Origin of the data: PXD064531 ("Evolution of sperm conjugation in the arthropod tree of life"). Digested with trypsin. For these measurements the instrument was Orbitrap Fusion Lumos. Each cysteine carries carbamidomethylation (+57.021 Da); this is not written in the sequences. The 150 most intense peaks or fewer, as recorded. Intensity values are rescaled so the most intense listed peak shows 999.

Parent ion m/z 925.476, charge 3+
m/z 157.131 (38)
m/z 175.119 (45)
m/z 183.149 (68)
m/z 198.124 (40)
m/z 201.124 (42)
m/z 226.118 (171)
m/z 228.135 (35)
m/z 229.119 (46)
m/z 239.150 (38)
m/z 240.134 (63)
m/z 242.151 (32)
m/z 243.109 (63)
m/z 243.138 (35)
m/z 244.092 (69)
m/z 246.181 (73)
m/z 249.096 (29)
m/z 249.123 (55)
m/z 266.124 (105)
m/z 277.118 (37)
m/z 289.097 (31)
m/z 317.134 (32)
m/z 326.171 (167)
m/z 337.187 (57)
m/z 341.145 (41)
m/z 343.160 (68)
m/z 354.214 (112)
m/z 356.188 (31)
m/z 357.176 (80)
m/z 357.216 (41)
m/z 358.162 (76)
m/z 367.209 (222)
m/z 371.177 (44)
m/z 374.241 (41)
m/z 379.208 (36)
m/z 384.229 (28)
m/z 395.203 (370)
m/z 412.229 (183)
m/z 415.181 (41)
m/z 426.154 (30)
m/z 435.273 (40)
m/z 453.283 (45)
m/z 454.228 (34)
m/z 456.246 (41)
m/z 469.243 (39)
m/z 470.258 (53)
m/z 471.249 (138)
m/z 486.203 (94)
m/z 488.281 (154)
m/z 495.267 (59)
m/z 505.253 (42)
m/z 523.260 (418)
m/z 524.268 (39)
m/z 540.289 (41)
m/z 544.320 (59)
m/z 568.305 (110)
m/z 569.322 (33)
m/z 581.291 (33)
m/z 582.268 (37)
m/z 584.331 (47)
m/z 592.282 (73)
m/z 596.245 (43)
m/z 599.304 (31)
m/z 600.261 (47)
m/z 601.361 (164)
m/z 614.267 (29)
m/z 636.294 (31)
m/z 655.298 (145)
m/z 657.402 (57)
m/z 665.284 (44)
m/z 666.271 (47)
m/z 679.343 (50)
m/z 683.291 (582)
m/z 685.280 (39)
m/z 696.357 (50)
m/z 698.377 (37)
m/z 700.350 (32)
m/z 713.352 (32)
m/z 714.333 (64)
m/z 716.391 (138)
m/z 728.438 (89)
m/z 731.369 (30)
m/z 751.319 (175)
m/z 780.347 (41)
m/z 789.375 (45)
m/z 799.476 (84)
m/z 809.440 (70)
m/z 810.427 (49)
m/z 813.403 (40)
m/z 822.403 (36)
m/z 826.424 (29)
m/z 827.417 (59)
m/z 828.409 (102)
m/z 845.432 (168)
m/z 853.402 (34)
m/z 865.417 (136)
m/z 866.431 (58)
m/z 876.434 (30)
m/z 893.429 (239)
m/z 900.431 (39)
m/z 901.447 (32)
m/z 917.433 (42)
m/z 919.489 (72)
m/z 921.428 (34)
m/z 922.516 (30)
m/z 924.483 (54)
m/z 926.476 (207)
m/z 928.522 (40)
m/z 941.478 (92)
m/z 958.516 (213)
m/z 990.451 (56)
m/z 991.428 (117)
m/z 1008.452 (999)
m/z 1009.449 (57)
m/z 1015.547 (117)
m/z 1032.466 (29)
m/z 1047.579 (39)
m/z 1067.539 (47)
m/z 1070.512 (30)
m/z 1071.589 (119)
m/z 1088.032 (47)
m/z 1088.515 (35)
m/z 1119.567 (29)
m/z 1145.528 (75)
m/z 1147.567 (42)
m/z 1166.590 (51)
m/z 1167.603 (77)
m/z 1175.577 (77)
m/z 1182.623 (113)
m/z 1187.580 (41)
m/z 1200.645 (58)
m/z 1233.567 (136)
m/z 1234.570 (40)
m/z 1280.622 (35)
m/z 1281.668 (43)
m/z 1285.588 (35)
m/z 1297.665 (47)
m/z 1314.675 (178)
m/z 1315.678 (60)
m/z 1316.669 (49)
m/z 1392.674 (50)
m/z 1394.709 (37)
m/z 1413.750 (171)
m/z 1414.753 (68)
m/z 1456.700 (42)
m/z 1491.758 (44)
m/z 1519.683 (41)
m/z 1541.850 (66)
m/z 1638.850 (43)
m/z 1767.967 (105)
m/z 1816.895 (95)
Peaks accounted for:
198.124  PQ-28 internal
201.124  ID-28 internal
226.118  PQ internal
228.135  LN internal
229.119  ID internal
240.134  b3-18
242.151  QL internal
243.109  NQ internal
244.092  DQ internal
246.181  y2
266.124  HQ internal
289.097  QC internal
326.171  PID internal
341.145  DPQ internal
343.160  VDQ internal
354.214  PQK internal
357.176  DQL internal
357.216  y3-17
358.162  LED internal
367.209  a4
374.241  y3
379.208  LHQ internal
395.203  b4
426.154  HQC internal
453.283  PQKV internal
454.228  IDPQ internal
456.246  VDQL internal
469.243  DPQK internal
470.258  DQLL internal
471.249  y4-17
486.203  CPID internal
488.281  y4
495.267  a5
505.253  b5-18
523.260  b5
524.268  b5 M+1
568.305  PQKVD internal
584.331  y5-17
601.361  y5
655.298  a6
665.284  b6-18
666.271  b6-17
683.291  b6
698.377  y6-18
716.391  y6
780.347  b7
827.417  y7-18
828.409  y7-17
845.432  y7
893.429  b8
900.431  b16-17^2
941.478  y8-17
958.516  y8
990.451  b9-18
991.428  b9-17
1008.452  b9
1009.449  b9 M+1
1071.589  y9
1182.623  y10-17
1233.567  b11
1234.570  b11 M+1
1297.665  y11-17
1314.675  y11
1315.678  y11 M+1
1413.750  y12
1414.753  y12 M+1
1541.850  y13
1816.895  b16
Best hit: SGLHQCPIDPQKVDQLLEDLNQVK (99%)
PTMs: only the fixed ones
Chemical formula: C119H196N34O40S
Calculated monoisotopic mass: 2773.4069 Da
Explained intensity: 64%
Protein: DUF4795 domain-containing protein (g.27942, A0A1B6GVF0)
Protein positions: 81-104
Measured neutral mass: 2773.406 Da